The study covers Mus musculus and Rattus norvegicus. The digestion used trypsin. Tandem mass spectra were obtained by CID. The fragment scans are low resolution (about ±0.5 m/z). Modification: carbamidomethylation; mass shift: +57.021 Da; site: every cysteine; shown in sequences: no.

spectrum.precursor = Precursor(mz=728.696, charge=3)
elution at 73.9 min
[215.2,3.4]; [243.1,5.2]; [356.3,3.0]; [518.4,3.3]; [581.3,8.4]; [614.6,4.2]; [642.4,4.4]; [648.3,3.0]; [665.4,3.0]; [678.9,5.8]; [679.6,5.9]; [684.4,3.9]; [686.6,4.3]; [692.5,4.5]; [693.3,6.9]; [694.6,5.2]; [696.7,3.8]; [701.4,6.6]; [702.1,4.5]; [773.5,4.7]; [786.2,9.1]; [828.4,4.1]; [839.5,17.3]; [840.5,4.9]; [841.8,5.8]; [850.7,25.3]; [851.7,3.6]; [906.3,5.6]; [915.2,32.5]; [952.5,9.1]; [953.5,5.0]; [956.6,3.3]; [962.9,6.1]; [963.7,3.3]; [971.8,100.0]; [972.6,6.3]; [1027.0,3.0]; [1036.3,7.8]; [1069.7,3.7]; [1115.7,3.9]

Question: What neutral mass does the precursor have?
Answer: 2183.066 Da, where the mass equals 3 times (m/z − 1.00728).

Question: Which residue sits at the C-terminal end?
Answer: The residue is arginine (R).

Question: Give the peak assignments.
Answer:
581.3,y_4
839.5,y_6 +EE
952.5,y_7 +L
1115.7,y_8 +Y
678.9,y_10^2+ +KI
786.2,y_12^2+ +DV
915.2,y_14^2+ +EE
971.8,y_15^2+ +L
1036.3,y_16^2+ +E
243.1,b_2 +LE
356.3,b_3 +L
828.4,b_7
956.6,b_8 +K
1069.7,b_9 +I
693.3,y_5-17
215.2,a_2
850.7,y_13^2+ or b_14-18^2+
840.5,y_6 isotope
953.5,y_7 isotope

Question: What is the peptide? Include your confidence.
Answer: {"LELEEDVKIYLEENYER": 0.99}